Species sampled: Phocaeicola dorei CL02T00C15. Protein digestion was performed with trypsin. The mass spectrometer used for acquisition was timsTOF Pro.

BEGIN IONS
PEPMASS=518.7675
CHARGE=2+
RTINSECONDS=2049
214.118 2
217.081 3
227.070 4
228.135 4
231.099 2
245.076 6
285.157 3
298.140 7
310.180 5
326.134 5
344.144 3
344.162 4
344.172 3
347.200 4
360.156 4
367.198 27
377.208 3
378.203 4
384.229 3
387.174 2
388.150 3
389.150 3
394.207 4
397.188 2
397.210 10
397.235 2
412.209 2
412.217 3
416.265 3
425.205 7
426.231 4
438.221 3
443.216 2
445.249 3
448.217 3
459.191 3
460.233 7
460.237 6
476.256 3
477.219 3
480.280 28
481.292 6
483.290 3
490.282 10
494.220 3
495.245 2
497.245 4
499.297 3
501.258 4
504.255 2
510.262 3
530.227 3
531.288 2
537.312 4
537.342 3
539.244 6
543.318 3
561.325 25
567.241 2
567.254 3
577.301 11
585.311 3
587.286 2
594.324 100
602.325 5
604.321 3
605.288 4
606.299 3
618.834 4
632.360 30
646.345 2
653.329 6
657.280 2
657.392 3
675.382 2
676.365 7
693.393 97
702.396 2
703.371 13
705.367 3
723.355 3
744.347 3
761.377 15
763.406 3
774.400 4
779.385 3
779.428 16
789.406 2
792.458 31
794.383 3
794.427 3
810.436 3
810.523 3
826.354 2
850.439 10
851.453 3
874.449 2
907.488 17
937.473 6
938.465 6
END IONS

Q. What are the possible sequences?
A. EDVVNLGYK
Reliability: 99%
Could also be: none in contention

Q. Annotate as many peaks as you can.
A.
| m/z | ion |
|---|---|
| 214.12 | internal VN |
| 217.08 | a2 |
| 228.14 | internal NL |
| 245.08 | b2 |
| 285.16 | internal NLG |
| 310.18 | y2 |
| 326.13 | b3-H2O |
| 344.14 | b3 |
| 347.20 | y6++ |
| 367.20 | y3 |
| 425.21 | b4-H2O |
| 443.22 | b4 |
| 445.25 | y8-H2O++ |
| 448.22 | internal NLGY |
| 480.28 | y4 |
| 510.26 | p-NH3++ |
| 539.24 | b5-H2O |
| 577.30 | y5-NH3 |
| 594.32 | y5 |
| 676.37 | y6-NH3 |
| 693.39 | y6 |
| 792.46 | y7 |
| 907.49 | y8 |

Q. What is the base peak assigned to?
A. That's y5 at m/z 594.324, in other words the last 5 residues (NLGYK), charge 1+.